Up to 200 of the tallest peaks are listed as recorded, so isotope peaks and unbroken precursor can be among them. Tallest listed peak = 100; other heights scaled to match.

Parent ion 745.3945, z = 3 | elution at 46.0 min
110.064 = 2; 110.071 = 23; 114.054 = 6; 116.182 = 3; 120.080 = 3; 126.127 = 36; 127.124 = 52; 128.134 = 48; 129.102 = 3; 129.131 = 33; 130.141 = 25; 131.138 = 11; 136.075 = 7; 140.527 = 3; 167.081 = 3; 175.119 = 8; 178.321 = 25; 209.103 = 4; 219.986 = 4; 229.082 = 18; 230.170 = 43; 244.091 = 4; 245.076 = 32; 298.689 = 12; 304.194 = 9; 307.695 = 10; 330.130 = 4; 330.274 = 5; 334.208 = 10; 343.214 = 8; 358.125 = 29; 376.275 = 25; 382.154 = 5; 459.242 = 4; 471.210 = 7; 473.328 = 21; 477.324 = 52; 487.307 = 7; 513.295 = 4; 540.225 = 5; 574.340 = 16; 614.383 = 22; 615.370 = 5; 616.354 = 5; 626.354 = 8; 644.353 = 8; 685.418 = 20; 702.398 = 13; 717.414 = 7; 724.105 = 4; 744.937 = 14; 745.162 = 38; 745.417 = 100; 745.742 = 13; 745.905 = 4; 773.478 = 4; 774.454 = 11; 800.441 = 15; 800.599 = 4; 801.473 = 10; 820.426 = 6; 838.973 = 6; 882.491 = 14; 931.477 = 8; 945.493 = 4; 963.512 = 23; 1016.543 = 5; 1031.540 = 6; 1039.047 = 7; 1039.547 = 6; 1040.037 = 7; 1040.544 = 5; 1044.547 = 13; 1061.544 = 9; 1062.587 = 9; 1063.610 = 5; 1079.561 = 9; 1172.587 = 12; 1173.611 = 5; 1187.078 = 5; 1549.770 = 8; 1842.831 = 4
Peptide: [Acetyl]-ADELSEK[TMT6plex]QVYDAHTK[TMT6plex]
Assignment confidence: 99%
Mods: acetylation on the N-terminus, a TMT 6/10/11-plex tag on K7 and a TMT 6/10/11-plex tag on K15
Precursor error: -0.7 ppm
Share of listed intensity explained: 64%
Bond coverage: 14 of 14
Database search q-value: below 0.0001
Source protein: Caveolin-1 (CAV1, Q03135)
Position in protein: 33-47
Protein's organism: Homo sapiens
Fragment ions: imm H at 110.071 | b1 at 114.054 | reporter at 126.127 | reporter at 127.124 | reporter at 128.134 | reporter at 129.131 | reporter at 130.141 | reporter at 131.138 | imm Y at 136.075 | int(AH) at 209.103 | b2 at 229.082 | cleaved tag at 230.170 | int(DE) at 245.076 | y3-H2O 2+ at 298.689 | y3 2+ at 307.695 | a3 at 330.130 | y4-H2O 2+ at 334.208 | y4 2+ at 343.214 | b3 at 358.125 | y1 at 376.275 | b4 at 471.210 | y2 at 477.324 | int(EK[TMT6plex]) at 487.307 | b5-H2O at 540.225 | int(SEK[TMT6plex]) at 574.340 | y3 at 614.383 | int(EK[TMT6plex]Q) at 615.370 | y12 3+ at 626.354 | y4 at 685.418 | int(SEK[TMT6plex]Q) at 702.398 | y9 2+ at 774.454 | y5 at 800.441 | y10 2+ at 838.973 | y11 2+ at 882.491 | y6-H2O at 945.493 | y6 at 963.512 | a7 at 1016.543 | b7 at 1044.547 | y7 at 1062.587 | b8 at 1172.587 | y8-NH3 at 1173.611 | b11 at 1549.770

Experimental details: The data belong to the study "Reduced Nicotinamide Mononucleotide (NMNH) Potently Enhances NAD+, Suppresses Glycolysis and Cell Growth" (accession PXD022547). The origin of the sample is Homo sapiens. Digest: trypsin. Acquisition: HCD on Orbitrap Fusion Lumos.